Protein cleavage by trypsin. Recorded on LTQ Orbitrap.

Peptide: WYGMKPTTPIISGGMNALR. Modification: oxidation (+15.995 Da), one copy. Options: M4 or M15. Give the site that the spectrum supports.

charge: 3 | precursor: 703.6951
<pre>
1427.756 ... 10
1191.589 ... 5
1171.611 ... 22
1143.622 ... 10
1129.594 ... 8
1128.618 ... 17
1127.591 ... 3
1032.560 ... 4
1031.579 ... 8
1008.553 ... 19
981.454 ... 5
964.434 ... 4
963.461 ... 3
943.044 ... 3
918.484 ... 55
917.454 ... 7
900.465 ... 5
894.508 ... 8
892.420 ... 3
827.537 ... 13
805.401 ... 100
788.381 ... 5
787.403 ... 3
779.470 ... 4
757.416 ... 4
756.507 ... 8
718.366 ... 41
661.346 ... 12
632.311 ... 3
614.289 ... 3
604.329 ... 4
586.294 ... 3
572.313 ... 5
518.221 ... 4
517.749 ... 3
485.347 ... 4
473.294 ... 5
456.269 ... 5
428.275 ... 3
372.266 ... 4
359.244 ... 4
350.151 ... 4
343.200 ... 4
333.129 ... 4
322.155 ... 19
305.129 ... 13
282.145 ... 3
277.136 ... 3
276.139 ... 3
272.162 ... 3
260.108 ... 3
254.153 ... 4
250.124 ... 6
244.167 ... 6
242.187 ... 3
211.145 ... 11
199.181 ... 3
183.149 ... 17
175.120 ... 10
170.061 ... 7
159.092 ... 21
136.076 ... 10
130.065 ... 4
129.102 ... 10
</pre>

When tested against y7 at 718.366, y8 at 805.401 and y9 at 918.484, the placement at M4 holds and the placement at M15 does not. M4 bears the modification, and the peptide is WYGM[+15.9949]KPTTPIISGGMNALR.

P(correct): 99%
Labelled peaks:
- y1, 175.120
- y3, 359.244
- y5, 604.329
- y6, 661.346
- y7, 718.366
- y8, 805.401
- y9, 918.484
- y10, 1031.579
- y11, 1128.618
- y14, 1427.756
- b2, 350.151
- b8, 981.454
- b10, 1191.589
- y8-NH3, 788.381
- y9-H2O, 900.465
- b8-CH4SO, 917.454
- b8-NH3, 964.434
- b10-CH4SO, 1127.591
- a2, 322.155
- int(PI-CO), 183.149
- int(PI), 211.145
- int(M[+15.9949]K), 276.139
- imm Y, 136.076
- imm W, 159.092